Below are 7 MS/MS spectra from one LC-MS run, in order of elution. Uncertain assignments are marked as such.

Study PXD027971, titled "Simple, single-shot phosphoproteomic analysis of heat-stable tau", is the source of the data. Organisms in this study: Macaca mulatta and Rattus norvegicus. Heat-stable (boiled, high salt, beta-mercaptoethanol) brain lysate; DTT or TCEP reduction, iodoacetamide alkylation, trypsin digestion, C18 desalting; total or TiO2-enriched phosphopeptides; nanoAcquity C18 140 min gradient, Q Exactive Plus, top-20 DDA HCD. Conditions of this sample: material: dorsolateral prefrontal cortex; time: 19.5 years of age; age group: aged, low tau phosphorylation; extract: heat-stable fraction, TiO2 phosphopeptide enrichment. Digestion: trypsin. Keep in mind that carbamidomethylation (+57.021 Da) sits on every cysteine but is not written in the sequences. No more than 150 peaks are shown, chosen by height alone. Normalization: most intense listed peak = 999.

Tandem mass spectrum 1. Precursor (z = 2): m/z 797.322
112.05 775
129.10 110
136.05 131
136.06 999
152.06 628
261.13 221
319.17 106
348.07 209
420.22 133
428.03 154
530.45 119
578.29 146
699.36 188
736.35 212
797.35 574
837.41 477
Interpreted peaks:
319.17 y3
420.22 y4
578.29 y6
736.35 y8
837.41 y9
Peptide candidates:
* TGSES[Phospho]SQTGTSATSGR | toss-up, 40%
* TGS[Phospho]ESSQTGTSATSGR | long shot, 20%
* TGSESS[Phospho]QTGTSATSGR | long shot, 20%
* T[Phospho]GSESSQTGTSATSGR | long shot, 10%

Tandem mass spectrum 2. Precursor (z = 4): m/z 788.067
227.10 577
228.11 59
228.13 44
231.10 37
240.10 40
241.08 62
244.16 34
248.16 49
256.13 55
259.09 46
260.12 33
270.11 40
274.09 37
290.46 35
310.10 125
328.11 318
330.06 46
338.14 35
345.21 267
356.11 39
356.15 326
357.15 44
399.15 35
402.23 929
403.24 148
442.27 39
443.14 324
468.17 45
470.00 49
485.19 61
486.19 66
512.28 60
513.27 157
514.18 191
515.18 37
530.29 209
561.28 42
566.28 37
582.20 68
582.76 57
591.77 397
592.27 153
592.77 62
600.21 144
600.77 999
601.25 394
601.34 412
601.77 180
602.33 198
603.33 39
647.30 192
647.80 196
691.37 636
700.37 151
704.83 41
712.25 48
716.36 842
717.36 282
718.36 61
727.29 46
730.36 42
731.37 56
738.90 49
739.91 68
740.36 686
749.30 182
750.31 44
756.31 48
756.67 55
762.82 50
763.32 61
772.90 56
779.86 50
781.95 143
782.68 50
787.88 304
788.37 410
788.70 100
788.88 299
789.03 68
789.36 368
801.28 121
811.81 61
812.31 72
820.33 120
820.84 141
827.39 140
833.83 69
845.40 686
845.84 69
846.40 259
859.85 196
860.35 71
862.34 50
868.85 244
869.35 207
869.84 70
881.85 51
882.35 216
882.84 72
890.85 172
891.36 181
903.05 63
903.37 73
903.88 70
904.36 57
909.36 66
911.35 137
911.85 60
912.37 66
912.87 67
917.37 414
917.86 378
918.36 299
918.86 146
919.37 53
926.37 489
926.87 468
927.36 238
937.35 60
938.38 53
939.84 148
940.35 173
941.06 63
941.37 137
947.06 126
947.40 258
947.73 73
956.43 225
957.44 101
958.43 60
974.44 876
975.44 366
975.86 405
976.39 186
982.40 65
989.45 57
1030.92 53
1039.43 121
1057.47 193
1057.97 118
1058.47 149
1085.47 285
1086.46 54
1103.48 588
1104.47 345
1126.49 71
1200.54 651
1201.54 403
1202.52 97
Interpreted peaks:
227.10 PE internal
228.11 PE internal isotope
231.10 EE-CO internal
241.08 EE-H2O internal
248.16 y2
256.13 GPT internal
259.09 EE internal
310.10 b3-H2O
328.11 b3
338.14 PEE-H2O internal
345.21 y3
356.15 PEE internal
357.15 PEE internal isotope
402.23 y4
403.24 y4 isotope
443.14 b4
485.19 PEEE internal
486.19 a5
512.28 y5-H2O
513.27 y5-NH3
514.18 b5
515.18 b5 isotope
530.29 y5
591.77 y11-H2O 2+
592.27 y11-H2O 2+ isotope
592.77 y11-H2O 2+ 2nd isotope
600.21 PEEED internal
600.77 y11 2+
601.34 y6
716.36 y7
717.36 y7 isotope
801.28 b8
827.39 y8-H2O
845.40 y8
846.40 y8 isotope
862.34 b17-H3PO4 2+
890.85 b18-H3PO4 2+
891.36 b18-H3PO4 2+ isotope
926.37 b19-H3PO4 2+
926.87 b19-H3PO4 2+ isotope
927.36 b19-H3PO4 2+ 2nd isotope
939.84 b18 2+
940.35 b18 2+ isotope
956.43 y9-H2O
957.44 y9-H2O isotope
974.44 y9
975.44 y9 isotope
1057.47 y21-H3PO4 2+
1057.97 y21-H3PO4 2+ isotope
1058.47 y21-H3PO4 2+ 2nd isotope
1085.47 y10-H2O
1086.46 y10-NH3
1103.48 y10
1200.54 y11
1201.54 y11 isotope
Peptide candidates:
* DPDDASEAHGS[Phospho]SSREEAGAPEEEDAQGPTK | toss-up, 40%
* DPDDASEAHGSS[Phospho]SREEAGAPEEEDAQGPTK | long shot, 30%
* DPDDASEAHGSSS[Phospho]REEAGAPEEEDAQGPTK | long shot, 25%

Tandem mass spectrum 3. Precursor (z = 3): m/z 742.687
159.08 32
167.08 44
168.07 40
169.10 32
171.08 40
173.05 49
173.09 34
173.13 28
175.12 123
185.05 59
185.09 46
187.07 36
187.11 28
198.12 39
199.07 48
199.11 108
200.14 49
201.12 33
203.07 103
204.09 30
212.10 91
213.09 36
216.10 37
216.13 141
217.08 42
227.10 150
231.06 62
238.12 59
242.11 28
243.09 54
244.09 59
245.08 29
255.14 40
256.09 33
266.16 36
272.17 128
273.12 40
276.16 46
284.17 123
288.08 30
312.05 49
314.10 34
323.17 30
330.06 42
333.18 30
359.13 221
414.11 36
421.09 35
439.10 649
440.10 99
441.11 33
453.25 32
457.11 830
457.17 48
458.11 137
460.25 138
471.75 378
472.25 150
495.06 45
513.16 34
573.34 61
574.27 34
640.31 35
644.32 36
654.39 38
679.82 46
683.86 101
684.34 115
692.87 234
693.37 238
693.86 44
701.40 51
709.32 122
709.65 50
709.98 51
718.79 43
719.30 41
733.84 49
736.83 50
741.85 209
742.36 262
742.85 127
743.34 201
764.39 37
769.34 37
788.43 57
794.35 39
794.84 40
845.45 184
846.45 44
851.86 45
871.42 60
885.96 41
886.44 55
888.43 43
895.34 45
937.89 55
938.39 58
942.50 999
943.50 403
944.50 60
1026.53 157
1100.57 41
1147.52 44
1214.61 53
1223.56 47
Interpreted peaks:
175.12 y1
198.12 b2-H2O
199.11 b2-NH3
216.13 b2
242.11 PGS internal
255.14 y2-NH3
272.17 y2
273.12 NGT internal
453.25 b5-H3PO4
460.25 y4
471.75 y9 2+
472.25 y9 2+ isotope
573.34 y5
701.40 y6
788.43 y7
845.45 y8
895.34 b9-H2O
942.50 y9
943.50 y9 isotope
944.50 y9 2nd isotope
1026.53 y10-NH3
1100.57 y11
1214.61 y12
Peptide candidates:
* SKS[Phospho]PASTSSVNGTPGSQLSTPR | likely, 70%
* SKSPAS[Phospho]TSSVNGTPGSQLSTPR | long shot, 10%

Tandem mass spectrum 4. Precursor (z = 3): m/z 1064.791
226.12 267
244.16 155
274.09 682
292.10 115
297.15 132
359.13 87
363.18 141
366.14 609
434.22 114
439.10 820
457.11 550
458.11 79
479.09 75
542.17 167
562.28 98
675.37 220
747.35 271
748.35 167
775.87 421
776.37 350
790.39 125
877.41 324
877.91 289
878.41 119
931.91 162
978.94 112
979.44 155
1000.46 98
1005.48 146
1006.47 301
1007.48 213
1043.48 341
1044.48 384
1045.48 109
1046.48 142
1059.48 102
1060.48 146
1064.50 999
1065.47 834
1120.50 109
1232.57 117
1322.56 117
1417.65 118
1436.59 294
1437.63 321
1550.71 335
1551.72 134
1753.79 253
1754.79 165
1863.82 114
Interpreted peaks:
297.15 QPA internal
363.18 y3
434.22 y4
562.28 y5
790.39 y7
931.91 y17 2+
1005.48 y9
1006.47 b11-H3PO4
1120.50 y10
1232.57 b13-H3PO4
1322.56 y12
1436.59 y13
Peptide candidates:
* GSSQPASHKGS[Phospho]PEPSEINSDDNTDLQASEK | toss-up, 45%
* GSS[Phospho]QPASHKGSPEPSEINSDDNTDLQASEK | long shot, 25%
* GS[Phospho]SQPASHKGSPEPSEINSDDNTDLQASEK | long shot, 10%
* GSSQPAS[Phospho]HKGSPEPSEINSDDNTDLQASEK | long shot, 10%

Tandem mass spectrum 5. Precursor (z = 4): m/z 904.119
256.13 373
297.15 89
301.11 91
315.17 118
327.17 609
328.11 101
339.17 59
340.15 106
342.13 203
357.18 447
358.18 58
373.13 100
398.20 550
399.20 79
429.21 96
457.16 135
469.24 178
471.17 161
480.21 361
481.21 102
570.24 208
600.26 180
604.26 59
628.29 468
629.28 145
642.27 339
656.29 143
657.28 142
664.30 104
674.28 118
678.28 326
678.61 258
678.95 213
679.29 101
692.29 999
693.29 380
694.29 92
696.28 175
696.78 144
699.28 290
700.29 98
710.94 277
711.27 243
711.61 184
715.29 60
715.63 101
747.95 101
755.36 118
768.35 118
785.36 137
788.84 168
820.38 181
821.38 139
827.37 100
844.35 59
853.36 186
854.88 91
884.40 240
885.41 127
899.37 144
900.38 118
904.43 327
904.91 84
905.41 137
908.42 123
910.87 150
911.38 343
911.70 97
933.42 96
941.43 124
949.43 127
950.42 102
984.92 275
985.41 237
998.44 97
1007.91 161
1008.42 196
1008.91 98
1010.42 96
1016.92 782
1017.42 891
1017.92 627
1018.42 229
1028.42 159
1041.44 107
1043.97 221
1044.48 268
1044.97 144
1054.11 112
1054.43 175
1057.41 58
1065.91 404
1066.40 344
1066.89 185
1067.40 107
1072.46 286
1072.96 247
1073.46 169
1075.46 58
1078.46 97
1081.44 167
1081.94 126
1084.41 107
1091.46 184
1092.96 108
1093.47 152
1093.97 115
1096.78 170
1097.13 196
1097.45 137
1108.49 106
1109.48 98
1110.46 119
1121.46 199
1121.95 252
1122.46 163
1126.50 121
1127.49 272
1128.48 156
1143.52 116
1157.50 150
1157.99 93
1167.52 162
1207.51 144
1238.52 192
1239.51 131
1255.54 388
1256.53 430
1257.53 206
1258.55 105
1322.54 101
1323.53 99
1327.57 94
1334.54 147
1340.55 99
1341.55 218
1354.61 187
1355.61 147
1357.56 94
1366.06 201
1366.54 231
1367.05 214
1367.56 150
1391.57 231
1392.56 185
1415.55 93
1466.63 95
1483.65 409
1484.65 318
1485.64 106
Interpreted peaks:
301.11 NEG internal
315.17 y3-H2O
328.11 PDD internal
339.17 b3-H2O
340.15 b3-NH3
342.13 PED internal
357.18 b3
358.18 b3 isotope
373.13 ENE internal
429.21 NEGK internal
457.16 EPDD internal
471.17 PEDE internal
480.21 y4
570.24 PEDEV internal
600.26 b5
604.26 y10 2+
628.29 y6-CH4SO
642.27 PDDEGK internal
674.28 y6-H2O
692.29 y6
693.29 y6 isotope
694.29 y6 2nd isotope
696.28 y12-H3PO4 2+
696.78 y12-H3PO4 2+ isotope
699.28 PEDEVE internal
700.29 PEDEVE internal isotope
710.94 y18 3+
711.27 y18 3+ isotope
711.61 y18 3+ 2nd isotope
768.35 b7-NH3
785.36 b7
788.84 y14-H3PO4 2+
820.38 y7
821.38 y7 isotope
853.36 y15-H3PO4 2+
910.87 y16-H3PO4 2+
949.43 y8
1016.92 y18-H3PO4 2+
1017.42 y18-H3PO4 2+ isotope
1017.92 y18-H3PO4 2+ 2nd isotope
1018.42 y18-H3PO4 2+ 3rd isotope
1057.41 y18-NH3 2+
1065.91 y18 2+
1066.40 y18 2+ isotope
1078.46 y9
1081.44 y19-H3PO4 2+
1081.94 y19-H3PO4 2+ isotope
1108.49 b10-H2O
1109.48 b10-NH3
1126.50 b10
1143.52 y10-CH4SO
1207.51 y10
1238.52 b11-NH3
1255.54 b11
1322.54 y11
1354.61 b12
1355.61 b12 isotope
1366.06 y24-H3PO4 2+
1391.57 y12-H3PO4
1466.63 b13-NH3
1483.65 b13
1484.65 b13 isotope
1485.64 b13 2nd isotope
Peptide candidates:
* NLENEGKPEDEVEPDDEGKS[Phospho]DEEEKPDM[Oxidation]EGK | near certain, 99%
Elemental formula: C142H222N37O69PS | Calculated monoisotopic mass: 3612.4458 Da

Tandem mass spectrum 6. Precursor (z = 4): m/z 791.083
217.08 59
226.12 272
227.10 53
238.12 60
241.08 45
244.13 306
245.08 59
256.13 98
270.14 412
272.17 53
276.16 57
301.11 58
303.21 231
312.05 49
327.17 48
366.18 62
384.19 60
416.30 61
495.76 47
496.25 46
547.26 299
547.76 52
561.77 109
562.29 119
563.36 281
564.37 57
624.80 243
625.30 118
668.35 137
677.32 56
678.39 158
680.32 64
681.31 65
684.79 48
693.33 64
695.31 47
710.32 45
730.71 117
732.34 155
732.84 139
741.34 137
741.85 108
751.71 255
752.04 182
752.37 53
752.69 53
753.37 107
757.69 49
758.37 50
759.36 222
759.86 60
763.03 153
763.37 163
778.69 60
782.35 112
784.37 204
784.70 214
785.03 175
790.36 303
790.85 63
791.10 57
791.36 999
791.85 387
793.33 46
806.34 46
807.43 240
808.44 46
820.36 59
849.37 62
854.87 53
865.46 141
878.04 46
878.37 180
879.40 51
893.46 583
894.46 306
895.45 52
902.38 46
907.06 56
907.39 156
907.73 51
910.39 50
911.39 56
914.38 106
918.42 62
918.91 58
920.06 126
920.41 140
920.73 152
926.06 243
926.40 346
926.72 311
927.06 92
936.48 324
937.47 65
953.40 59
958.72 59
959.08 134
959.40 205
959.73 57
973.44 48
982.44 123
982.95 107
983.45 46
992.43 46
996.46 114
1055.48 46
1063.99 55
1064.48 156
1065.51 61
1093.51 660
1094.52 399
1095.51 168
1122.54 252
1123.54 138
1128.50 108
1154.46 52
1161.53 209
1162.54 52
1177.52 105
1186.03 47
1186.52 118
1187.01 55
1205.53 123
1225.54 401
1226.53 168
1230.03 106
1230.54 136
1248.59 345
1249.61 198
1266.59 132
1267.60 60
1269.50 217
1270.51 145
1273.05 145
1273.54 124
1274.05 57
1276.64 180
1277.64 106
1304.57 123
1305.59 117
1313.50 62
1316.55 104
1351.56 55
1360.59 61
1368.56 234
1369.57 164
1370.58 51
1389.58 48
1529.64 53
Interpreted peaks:
226.12 SVG-H2O internal
244.13 SVG internal
270.14 b3-H2O
303.21 y2
327.17 b4-H2O
416.30 y3
561.77 y9 2+
563.36 y4
564.37 y4 isotope
624.80 y11-H3PO4 2+
625.30 y11-H3PO4 2+ isotope
678.39 y5
732.34 y13-H3PO4 2+
732.84 y13-H3PO4 2+ isotope
807.43 y6
808.44 y6 isotope
936.48 y7
958.72 y25 3+
982.44 y17-H3PO4 2+
982.95 y17-H3PO4 2+ isotope
983.45 y17-H3PO4 2+ 2nd isotope
1063.99 y18-H3PO4 2+
1065.51 y8
1122.54 y9
1123.54 y9 isotope
1128.50 y19-H3PO4 2+
1248.59 y11-H3PO4
1269.50 y21-H2O 2+
1273.05 y22-H3PO4 2+
1313.50 y22-NH3 2+
1316.55 y23-H3PO4 2+
Peptide candidates:
* TSVGSSSSDEYKQEDSQGS[Phospho]GEEEDFIRK | likely, 65%
* TSVGSSSSDEYKQEDS[Phospho]QGSGEEEDFIRK | long shot, 30%

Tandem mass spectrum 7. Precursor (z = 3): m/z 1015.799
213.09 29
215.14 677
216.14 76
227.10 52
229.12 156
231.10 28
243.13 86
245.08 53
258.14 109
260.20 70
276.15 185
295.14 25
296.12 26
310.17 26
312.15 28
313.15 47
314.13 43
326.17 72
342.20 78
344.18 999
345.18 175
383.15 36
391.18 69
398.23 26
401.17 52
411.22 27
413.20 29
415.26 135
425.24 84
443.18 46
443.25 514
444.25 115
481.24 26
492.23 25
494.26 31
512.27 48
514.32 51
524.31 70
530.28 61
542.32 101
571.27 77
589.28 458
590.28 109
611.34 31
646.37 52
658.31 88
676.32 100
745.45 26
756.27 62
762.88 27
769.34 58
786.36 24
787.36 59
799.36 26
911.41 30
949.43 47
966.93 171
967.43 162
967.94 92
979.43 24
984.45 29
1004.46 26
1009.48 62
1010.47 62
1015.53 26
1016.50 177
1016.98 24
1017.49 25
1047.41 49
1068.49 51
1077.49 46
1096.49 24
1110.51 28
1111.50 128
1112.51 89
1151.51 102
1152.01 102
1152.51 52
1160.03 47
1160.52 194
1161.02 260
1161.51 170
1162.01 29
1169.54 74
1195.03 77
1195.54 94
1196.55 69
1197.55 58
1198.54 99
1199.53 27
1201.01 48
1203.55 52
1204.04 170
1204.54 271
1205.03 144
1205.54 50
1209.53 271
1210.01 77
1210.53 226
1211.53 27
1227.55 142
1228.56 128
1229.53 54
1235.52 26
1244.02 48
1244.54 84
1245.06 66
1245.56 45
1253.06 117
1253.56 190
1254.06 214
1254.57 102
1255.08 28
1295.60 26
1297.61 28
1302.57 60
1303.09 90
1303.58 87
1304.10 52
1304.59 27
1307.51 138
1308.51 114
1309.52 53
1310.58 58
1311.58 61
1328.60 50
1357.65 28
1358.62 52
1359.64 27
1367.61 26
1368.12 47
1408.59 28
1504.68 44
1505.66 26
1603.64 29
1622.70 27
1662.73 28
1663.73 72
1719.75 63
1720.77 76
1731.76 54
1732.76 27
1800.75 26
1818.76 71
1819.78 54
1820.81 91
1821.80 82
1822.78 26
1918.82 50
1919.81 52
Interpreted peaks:
215.14 b2
216.14 b2 isotope
229.12 EV internal
243.13 LE internal
245.08 DE internal
258.14 y2-H2O
276.15 y2
295.14 PSQ-H2O internal
296.12 PTD-H2O internal
313.15 PSQ internal
314.13 PTD internal
326.17 b3-H2O
342.20 LEV internal
344.18 b3
345.18 b3 isotope
391.18 y3
415.26 a4
425.24 b4-H2O
443.25 b4
444.25 b4 isotope
492.23 y4
514.32 a5
524.31 b5-H2O
542.32 b5
571.27 y5-H2O
589.28 y5
590.28 y5 isotope
611.34 b6-H2O
658.31 y6-H3PO4
756.27 y6
786.36 y7-H3PO4
1111.50 y21-H3PO4 2+
1160.03 y22-H3PO4 2+
1203.55 y23-H3PO4 2+
1209.53 y10-H3PO4
1210.53 y10-H3PO4 isotope
1211.53 y10-H3PO4 2nd isotope
1244.02 y23-NH3 2+
1307.51 y10
1308.51 y10 isotope
1309.52 y10 2nd isotope
1310.58 y11-H3PO4
1311.58 y11-H3PO4 isotope
1504.68 y13-H3PO4
1662.73 y15-H3PO4
1719.75 y16-H3PO4
1720.77 y16-H3PO4 isotope
1820.81 y17-H3PO4
1821.80 y17-H3PO4 isotope
Peptide candidates:
* TLEVVSPSQSVTGSAGHTPYYQS[Phospho]PTDEK | near certain, 98%
Elemental formula: C128H198N33O51P | Calculated monoisotopic mass: 3044.3652 Da